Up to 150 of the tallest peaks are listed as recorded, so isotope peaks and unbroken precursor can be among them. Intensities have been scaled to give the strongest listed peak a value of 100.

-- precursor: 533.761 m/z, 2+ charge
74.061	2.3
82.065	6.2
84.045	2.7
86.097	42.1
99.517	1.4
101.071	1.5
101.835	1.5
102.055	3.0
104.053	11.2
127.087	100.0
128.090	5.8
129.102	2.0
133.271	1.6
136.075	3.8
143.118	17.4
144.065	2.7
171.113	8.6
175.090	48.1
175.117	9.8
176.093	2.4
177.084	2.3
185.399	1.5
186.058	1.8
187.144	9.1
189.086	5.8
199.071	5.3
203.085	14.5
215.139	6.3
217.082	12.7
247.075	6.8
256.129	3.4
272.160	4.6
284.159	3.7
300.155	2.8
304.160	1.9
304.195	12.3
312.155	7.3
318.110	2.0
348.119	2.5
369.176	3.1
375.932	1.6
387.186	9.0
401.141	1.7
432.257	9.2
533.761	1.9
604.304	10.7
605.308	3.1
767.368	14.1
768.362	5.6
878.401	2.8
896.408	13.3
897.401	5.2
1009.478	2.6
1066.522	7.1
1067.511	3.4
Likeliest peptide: GIEYGDKER
Certainty: 99%
Formula: C45H71N13O17 | Share of listed intensity explained: 32% | Bonds covered: 6 of 8 | Protein: Guanine nucleotide-binding protein G(o) subunit alpha (GNAO1, U3FYF4) | Position in protein: 92-100 | Protein's organism: Callithrix jacchus | Measured neutral mass: 1065.507 Da | Order not fixed by the main ion series: G1-I2, G5-D6
Assigned peaks: y1 at 175.12, y2 at 304.16, y3 at 432.26, y5 at 604.30, y6 at 767.37, y7 at 896.41, b2 at 171.11, b3 at 300.16, y7-18 at 878.40, a2 at 143.12, a3 at 272.16, prec^2+ at 533.76, E-18 immonium at 84.05, L/I immonium at 86.10, E immonium at 102.06, Y immonium at 136.08, y5 13C at 605.31

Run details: The study's record names Callithrix jacchus and Mus musculus. Sample details: health: normal; time: adult; extract: postsynaptic density fraction. Enzymatic digestion was performed using trypsin. Spectra were acquired by HCD fragmentation; the instrument was Q Exactive HF-X.